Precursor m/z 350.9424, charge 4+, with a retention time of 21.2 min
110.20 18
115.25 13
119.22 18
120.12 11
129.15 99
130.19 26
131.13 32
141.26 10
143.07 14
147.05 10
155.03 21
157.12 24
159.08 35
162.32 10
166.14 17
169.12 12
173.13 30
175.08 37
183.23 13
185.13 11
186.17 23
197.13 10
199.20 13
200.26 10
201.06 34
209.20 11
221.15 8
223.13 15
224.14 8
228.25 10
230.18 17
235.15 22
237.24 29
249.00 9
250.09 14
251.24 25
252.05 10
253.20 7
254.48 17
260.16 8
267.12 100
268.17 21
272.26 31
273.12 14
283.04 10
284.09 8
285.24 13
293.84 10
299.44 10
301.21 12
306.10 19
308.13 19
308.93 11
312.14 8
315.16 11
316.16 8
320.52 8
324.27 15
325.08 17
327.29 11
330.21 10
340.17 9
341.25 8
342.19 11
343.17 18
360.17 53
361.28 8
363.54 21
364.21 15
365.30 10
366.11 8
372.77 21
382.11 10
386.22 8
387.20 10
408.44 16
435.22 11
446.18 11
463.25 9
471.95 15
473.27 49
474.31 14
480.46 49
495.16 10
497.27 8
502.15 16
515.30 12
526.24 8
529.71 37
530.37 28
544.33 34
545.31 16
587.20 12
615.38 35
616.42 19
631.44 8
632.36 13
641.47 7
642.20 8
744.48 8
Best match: AKADEAAEAALGKR
Reliability: 0.99
Molecular formula: C58H101N19O21; Monoisotopic mass: 1399.7419 Da; Share of listed intensity explained: 21%; Bond coverage: 9 of 13; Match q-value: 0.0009; Precursor neutral mass: 1399.740 Da
Ion assignments: 157.12 (y1-H2O) | 175.08 (y1) | 342.19 (y3-H2O) | 343.17 (y3-NH3) | 360.17 (y3) | 361.28 (y3 13C) | 372.77 (y7++) | 386.22 (b4) | 408.44 (y8++) | 473.27 (y4) | 474.31 (y4 13C) | 515.30 (b5) | 544.33 (y5) | 545.31 (y5 13C) | 615.38 (y6) | 616.42 (y6 13C) | 744.48 (y7)

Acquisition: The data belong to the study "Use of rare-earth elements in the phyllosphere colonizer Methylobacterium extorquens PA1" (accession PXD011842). The analysed material came from Methylorubrum extorquens PA1. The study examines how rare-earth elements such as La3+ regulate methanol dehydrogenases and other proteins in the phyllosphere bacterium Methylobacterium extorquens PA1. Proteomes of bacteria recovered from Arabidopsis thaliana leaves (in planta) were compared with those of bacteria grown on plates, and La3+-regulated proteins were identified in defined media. Conditions of this sample: strain: PA1; material: bacterial cells; setting: in planta (Arabidopsis thaliana phyllosphere). Digestion: trypsin. MS instrument: Orbitrap Fusion | fragmentation: HCD. Fragments were measured at unit resolution, so match them within 0.5 m/z.